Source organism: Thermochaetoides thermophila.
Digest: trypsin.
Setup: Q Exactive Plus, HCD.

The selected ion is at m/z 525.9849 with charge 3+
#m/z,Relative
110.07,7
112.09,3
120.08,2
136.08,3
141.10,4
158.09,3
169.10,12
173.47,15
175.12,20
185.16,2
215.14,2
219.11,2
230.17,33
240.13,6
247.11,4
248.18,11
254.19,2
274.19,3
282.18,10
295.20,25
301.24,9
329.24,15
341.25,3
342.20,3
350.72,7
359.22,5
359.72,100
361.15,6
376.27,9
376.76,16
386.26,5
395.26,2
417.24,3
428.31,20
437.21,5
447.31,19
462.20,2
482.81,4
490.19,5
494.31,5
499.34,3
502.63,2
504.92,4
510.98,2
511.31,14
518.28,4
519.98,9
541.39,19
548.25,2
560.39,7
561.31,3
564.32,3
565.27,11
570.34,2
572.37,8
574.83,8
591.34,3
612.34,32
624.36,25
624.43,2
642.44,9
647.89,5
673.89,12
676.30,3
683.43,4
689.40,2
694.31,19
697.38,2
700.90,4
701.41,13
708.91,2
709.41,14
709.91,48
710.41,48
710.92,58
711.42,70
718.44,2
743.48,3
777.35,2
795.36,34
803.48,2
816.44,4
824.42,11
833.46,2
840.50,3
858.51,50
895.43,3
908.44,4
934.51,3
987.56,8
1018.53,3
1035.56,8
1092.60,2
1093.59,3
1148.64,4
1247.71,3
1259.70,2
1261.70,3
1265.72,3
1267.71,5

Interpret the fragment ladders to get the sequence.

Since the precursor at m/z 525.9849 has charge 3+, its neutral mass is 1574.933 Da.

y series (read from the C-terminus; start 19.018, water plus a proton):
y1 175.12: +156.10 = R
y? 718.44: +543.32 = tentatively K(+229.16) + W, order unknown
y? 833.46: +115.02 = D
y? 934.51: +101.05 = T
y? 1035.56: +101.05 = T
y? 1148.64: +113.08 = L/I
y? 1247.71: +99.07 = V
From the last y ion up to MH+: 328.23 = V with the terminal +229.16

b fragments, read from the N-terminus, starting with one proton (1.007):
b1 329.24: +328.23 = V with the terminal +229.16
b2 428.31: +99.07 = V
b3 541.39: +113.08 = L/I
b4 642.44: +101.05 = T
b5 743.48: +101.04 = T
b6 858.51: +115.03 = D
b7 987.56: +129.05 = E
MH+ less water exceeds the last b ion by 570.37, corresponding to a gap, left open

Joining the ladders at b 987.56 and y 175.12: 414.27 = tentatively G + K(+229.16), order unknown

These steps get as far as [+229.1629]-VVLTTDE(414.27 Da)R, leaving the gaps open. Read L as L or I.

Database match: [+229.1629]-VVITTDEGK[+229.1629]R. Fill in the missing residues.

GK[+229.1629] accounts for the 414.27 gap (calc. 414.279).
Calculated mass 1574.940 Da; observed 1574.933 Da.

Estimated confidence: very high
Matched peaks: R-NH3 immonium at 112.09, y1-NH3 at 158.09, y1 at 175.12, tag ion at 230.17, y3^2+ at 295.20, a1 at 301.24, b1 at 329.24, y4-H2O^2+ at 350.72, y4^2+ at 359.72, y5^2+ at 417.24, b2 at 428.31, y7^2+ at 518.28, p-H2O^3+ at 519.98, b3 at 541.39, y3-NH3 at 572.37, y8^2+ at 574.83, y9^2+ at 624.36, b4-H2O at 624.43, b4 at 642.44, b9^2+ at 701.41, y4 at 718.44, b5 at 743.48, y5-NH3 at 816.44, y5 at 833.46, b6-H2O at 840.50, b6 at 858.51, y6 at 934.51, b7 at 987.56, y7-NH3 at 1018.53, y7 at 1035.56, y8 at 1148.64, y9 at 1247.71